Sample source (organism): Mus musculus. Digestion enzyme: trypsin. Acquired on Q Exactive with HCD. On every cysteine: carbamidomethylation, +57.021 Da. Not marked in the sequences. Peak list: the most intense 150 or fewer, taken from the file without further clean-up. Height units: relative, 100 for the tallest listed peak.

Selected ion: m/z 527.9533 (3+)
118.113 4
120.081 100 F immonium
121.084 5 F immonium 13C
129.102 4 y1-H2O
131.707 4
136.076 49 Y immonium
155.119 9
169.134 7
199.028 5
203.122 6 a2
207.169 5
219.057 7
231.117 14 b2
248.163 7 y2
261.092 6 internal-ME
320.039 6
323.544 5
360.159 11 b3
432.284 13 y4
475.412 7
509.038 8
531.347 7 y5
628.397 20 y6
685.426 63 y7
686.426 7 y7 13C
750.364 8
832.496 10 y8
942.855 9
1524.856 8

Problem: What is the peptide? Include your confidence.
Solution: VMEINYFGPVALTK
Confidence: 99%

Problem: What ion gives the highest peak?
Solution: The peak at m/z 120.081 is assigned to F immonium, which represents the immonium ion of phenylalanine.

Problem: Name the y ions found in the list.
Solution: y2, y4, y5, y6, y7 and y8.

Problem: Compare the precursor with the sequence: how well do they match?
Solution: +6.8 ppm, based on a calculated m/z of 527.9497.